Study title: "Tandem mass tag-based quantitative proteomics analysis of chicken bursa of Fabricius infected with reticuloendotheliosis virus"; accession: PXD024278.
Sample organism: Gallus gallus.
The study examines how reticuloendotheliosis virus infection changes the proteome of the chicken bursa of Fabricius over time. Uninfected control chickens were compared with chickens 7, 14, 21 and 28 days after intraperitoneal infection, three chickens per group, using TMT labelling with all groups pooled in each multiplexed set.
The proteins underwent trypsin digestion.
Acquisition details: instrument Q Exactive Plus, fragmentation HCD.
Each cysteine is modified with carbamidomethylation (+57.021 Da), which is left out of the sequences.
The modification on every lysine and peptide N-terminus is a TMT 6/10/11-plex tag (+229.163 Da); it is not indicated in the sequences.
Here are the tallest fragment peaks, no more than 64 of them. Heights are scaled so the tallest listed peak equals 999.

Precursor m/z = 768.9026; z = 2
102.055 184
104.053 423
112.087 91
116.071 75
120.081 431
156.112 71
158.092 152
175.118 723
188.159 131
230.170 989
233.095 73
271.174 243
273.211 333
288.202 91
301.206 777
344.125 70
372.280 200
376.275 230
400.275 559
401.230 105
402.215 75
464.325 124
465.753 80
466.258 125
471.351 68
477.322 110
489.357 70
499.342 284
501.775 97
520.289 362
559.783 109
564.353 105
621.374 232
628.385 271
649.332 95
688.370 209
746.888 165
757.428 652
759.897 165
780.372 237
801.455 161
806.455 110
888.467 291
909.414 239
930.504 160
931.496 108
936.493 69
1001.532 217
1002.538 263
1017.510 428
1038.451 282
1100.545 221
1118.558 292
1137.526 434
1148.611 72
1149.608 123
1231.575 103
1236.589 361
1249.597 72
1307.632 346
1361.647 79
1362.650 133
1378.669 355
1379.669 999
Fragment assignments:
175.12	y1 +R
288.20	y2 +L
520.29	y4 +TM
649.33	y5 +E
780.37	y6 +M
909.41	y7 +E
1038.45	y8 +E
1137.53	y9 +V
1236.59	y10 +V
301.21	b1 +A
400.28	b2 +V
499.34	b3 +V
628.39	b4 +E
757.43	b5 +E
888.47	b6 +M
1017.51	b7 +E
1118.56	b8 +T
1249.60	b9 +M
158.09	y1-NH3
271.17	y2-NH3
401.23	y3-H2O
402.22	y3-NH3
1100.55	b8-H2O
273.21	a1
372.28	a2
471.35	a3
759.90	parent-H2O^2
233.10	int. TM
102.06	immonium E
104.05	immonium M
112.09	immonium R-NH3
230.17	whole tag
Best hit: AVVEEMETMLR [99%]
Mods: only the fixed ones; Molecular formula: C62[13C]4H114N15[15N]O21S2; Intensity explained: 63%; Cleavages seen: 10 of 10; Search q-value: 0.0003; Taxon: Gallus gallus